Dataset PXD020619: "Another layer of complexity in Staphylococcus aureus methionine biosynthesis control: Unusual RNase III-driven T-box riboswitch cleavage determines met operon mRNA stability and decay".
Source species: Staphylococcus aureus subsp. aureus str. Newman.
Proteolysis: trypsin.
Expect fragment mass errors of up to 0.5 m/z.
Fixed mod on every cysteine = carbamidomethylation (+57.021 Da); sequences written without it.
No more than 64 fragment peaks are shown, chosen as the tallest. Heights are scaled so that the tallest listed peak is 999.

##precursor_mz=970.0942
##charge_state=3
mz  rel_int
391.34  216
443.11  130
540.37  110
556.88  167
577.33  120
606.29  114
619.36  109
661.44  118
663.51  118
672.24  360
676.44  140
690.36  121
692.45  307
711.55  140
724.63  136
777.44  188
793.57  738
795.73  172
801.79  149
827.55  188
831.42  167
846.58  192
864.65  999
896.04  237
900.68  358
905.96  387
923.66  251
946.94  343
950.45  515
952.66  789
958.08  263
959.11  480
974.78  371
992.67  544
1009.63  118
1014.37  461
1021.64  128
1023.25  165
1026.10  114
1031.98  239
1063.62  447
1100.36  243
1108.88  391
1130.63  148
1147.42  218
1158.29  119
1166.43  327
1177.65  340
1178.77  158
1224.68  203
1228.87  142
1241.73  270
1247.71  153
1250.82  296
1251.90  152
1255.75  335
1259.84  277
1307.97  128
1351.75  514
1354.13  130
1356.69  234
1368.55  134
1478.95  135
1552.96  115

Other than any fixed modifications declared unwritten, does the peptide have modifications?
The answer is no.

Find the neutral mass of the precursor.
It comes to 2907.261 Da, via (m/z − 1.00728) × 3.

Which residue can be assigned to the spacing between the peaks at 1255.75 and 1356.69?
The observed gap, 100.94, agrees with the residue mass of threonine (T), 101.05.

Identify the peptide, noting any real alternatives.
TSSNATSKDESFTSNSSNAQATDSVSER (confident)

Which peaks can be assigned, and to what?
391.34 y3, 577.33 y5, 676.44 y13 2+, 692.45 y6, 724.63 y14-H2O 2+, 793.57 y7, 827.55 y16 2+, 846.58 y8-H2O, 864.65 y8, 923.66 b18 2+, 959.11 b19 2+, 992.67 y9, 1014.37 b20-H2O 2+, 1021.64 b10, 1023.25 b20 2+, 1063.62 y10, 1100.36 b22-H2O 2+, 1108.88 b11 or b22 2+, 1130.63 y21 2+, 1177.65 y11, 1178.77 y11 iso1, 1224.68 y23 2+, 1247.71 y12-NH3, 1250.82 b25-H2O 2+, 1255.75 b12, 1259.84 b25 2+, 1351.75 y13, 1356.69 b13, 1552.96 y15

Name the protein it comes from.
Cell division protein FtsZ (ftsZ, P0A031), residues 337 to 364 (other genes whose proteins hold it: 1).